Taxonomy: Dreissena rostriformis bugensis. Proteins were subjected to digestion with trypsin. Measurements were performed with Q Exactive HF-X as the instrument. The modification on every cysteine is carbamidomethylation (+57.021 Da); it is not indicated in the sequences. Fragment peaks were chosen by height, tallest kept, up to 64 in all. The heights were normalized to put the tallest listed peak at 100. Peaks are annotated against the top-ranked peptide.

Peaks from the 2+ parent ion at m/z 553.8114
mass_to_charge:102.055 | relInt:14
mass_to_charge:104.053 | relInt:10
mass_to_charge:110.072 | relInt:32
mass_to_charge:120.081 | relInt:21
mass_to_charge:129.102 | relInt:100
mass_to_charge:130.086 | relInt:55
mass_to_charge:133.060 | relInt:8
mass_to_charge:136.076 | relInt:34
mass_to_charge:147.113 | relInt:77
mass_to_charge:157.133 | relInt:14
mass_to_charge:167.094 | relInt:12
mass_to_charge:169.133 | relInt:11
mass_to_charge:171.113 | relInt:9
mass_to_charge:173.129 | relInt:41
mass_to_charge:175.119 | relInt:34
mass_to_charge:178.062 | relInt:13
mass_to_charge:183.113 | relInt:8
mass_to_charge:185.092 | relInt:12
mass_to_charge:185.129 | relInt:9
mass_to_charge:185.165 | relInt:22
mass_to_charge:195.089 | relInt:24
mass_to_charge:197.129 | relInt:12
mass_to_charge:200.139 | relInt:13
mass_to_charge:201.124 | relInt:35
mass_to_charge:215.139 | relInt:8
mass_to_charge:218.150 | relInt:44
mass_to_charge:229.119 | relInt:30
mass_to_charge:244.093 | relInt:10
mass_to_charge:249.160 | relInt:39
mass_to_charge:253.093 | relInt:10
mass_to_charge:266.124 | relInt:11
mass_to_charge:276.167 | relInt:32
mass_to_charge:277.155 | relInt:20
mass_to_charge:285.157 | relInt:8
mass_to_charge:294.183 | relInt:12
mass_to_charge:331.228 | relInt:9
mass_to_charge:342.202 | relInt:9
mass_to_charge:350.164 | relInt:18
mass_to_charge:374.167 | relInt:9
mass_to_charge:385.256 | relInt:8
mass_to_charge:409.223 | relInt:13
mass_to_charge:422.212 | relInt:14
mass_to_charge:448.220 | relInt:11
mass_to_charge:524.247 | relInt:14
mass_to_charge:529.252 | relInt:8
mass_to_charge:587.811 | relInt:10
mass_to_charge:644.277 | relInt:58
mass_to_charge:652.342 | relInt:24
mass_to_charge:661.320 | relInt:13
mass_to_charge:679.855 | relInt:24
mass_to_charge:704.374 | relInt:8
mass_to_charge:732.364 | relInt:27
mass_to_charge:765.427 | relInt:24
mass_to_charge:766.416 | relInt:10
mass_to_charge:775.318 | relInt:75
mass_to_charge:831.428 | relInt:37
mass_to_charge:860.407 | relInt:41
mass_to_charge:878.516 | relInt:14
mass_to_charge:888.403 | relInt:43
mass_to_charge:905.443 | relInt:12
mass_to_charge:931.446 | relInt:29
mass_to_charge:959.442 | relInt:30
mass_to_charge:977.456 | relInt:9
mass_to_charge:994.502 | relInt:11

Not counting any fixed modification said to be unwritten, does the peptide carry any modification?
No reportable modification.

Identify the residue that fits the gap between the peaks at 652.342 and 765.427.
Spacing 113.085 -> leucine or isoleucine (L/I), residue mass 113.084.

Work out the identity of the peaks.
  175.12 y1
  409.22 y3
  524.25 y4
  652.34 y5
  765.43 y6
  878.52 y7
  229.12 b2
  342.20 b3
  201.12 a2
  102.06 Imm-E
  136.08 Imm-Y

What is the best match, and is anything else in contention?
VEILKDYAR
How sure: 99%

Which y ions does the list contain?
y1, y3, y4, y5, y6 and y7.

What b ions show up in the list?
b2 and b3.

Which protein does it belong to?
Uncharacterized protein (DPMN_191340, A0A9D3Y0W9, Dreissena polymorpha), residues 131 to 139 (not unique: other genes encoding it, 1).

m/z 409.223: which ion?
Identity of m/z 409.223: y3 - the last 3 residues (YAR), charge 1+.